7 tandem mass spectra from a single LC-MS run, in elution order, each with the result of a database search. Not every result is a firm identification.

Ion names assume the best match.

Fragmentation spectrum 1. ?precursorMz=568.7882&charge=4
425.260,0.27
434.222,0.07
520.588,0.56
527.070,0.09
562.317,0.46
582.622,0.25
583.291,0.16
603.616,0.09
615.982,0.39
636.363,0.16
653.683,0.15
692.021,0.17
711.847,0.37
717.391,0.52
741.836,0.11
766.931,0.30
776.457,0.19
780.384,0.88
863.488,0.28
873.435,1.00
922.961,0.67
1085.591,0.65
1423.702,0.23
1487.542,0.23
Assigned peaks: y3 at 425.260, y4 at 562.317, y6 at 776.457, y7 at 863.488, y11^2+ at 711.847, y12^2+ at 780.384, y12^3+ at 520.588, y14^2+ at 873.435, y14^3+ at 582.622, y15^2+ at 922.961
Proposed peptide: AGADIVSVHC[+57.0215]E[+14.0157]QQSTIHLHR (40%); other (60%)

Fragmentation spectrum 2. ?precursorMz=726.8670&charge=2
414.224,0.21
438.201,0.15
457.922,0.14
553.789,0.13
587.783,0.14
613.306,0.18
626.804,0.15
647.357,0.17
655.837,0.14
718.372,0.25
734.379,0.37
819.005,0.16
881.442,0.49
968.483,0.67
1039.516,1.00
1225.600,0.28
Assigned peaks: y5 at 647.357, y6 at 734.379, y7 at 881.442, y8 at 968.483, y9 at 1039.516, y10 at 1225.600, y10^2+ at 613.306
Proposed peptide: LNWASFSTGEK[+57.0215]R (50%); LNWASFSTGE[+57.0215]KR (20%); other (30%)

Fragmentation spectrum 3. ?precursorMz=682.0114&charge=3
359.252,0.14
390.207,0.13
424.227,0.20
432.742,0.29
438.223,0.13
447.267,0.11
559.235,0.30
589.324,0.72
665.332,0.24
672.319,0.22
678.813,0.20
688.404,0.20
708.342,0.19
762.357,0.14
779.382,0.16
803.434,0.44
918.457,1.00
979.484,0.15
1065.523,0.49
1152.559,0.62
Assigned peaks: y5 at 589.324, y6 at 688.404, y7 at 803.434, y8 at 918.457, y9 at 1065.523, y10 at 1152.559, b6 at 665.332, b7 at 779.382, b9 at 979.484, b12^2+ at 678.813, b7-NH3 at 762.357, b8-NH3^2+ at 438.223
Proposed peptide: NIKHN[+0.9840]GNISFDDVTEIAR (70%); NIKHNGN[+0.9840]ISFDDVTEIAR (5%); N[+0.9840]IKHNGNISFDDVTEIAR (5%); other (20%)

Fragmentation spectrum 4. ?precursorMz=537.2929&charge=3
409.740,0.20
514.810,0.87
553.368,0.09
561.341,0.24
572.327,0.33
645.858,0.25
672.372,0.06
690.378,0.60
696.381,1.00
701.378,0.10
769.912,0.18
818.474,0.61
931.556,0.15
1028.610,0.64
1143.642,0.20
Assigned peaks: y5 at 561.341, y6 at 690.378, y7 at 818.474, y7^2+ at 409.740, y8 at 931.556, y9 at 1028.610, y9^2+ at 514.810, y10 at 1143.642, y10^2+ at 572.327, y11^2+ at 645.858, y12^2+ at 696.381, y13^2+ at 769.912, y6-H2O at 672.372
Proposed peptide: AFTFDPIKESIVSR (99%)
Mass error: +3.5 ppm | Matched intensity: 97% | Source protein: Thiamine thiazole synthase, chloroplastic (THI1, Q38814) | Organism: Arabidopsis thaliana

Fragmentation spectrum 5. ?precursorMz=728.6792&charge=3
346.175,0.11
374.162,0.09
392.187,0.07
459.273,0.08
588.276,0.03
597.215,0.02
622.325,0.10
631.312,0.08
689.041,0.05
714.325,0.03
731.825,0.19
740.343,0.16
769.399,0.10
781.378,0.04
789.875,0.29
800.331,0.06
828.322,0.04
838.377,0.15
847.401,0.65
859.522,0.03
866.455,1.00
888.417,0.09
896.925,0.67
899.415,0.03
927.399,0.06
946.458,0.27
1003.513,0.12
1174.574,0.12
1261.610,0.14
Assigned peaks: y4 at 459.273, y5 at 622.325, y6 at 769.399, y7 at 866.455, y8 at 1003.513, y10 at 1174.574, y11 at 1261.610, y11^2+ at 631.312, y12^2+ at 740.343, y13^2+ at 789.875, y14^2+ at 847.401, y15^2+ at 896.925, y16^2+ at 946.458, b3 at 392.187, y12-NH3^2+ at 731.825, y14-H2O^2+ at 838.377, y15-NH3^2+ at 888.417, b5-H2O at 588.276
Proposed peptide: EYVVDVW[+31.9898]SGNHPFYLGNR (90%)
Mass error: +3.9 ppm | Matched intensity: 88% | Source protein: Large ribosomal subunit protein bL31c (RPL31, Q9FWS4) | Organism: Arabidopsis thaliana

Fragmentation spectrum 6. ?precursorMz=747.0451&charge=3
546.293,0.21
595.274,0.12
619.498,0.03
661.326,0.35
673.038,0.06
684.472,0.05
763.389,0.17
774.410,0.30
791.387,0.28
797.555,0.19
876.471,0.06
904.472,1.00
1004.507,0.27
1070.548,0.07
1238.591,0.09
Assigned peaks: y5 at 546.293, y6 at 661.326, y7 at 774.410, y9 at 1004.507, y11 at 1238.591, b6 at 595.274, b8 at 791.387, b9 at 904.472, b11-H2O at 1070.548, a8 at 763.389, a9 at 876.471
Proposed peptide: AALSVEPVLPSFTEIDSGNLR and an aluminium ion in place of three protons (+23.958 Da), position not fixed by the fragments (40%); other (60%)

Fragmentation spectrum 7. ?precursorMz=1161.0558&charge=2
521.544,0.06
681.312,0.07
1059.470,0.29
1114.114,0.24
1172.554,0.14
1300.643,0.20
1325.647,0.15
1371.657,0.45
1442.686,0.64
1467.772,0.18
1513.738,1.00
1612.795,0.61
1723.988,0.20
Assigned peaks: y5 at 681.312, y8 at 1059.470, y9 at 1172.554, y11 at 1371.657, y12 at 1442.686, y13 at 1513.738, y14 at 1612.795
Proposed peptide: YTDESLVAAAQLSYQYIS[+27.9949]DR (35%); other (65%)

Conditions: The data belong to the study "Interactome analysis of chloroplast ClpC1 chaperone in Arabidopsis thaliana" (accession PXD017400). In terms of species, the sample is from Arabidopsis thaliana. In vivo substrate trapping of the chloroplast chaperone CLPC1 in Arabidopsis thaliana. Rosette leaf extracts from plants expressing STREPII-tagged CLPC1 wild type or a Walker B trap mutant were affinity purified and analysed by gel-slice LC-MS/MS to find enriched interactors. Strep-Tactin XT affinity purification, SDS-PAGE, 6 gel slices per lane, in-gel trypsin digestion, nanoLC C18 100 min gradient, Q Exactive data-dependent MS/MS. Sample details: material: rosette leaf, StrepTactin affinity eluate. The proteins underwent trypsin digestion. The measurements were made on Q Exactive.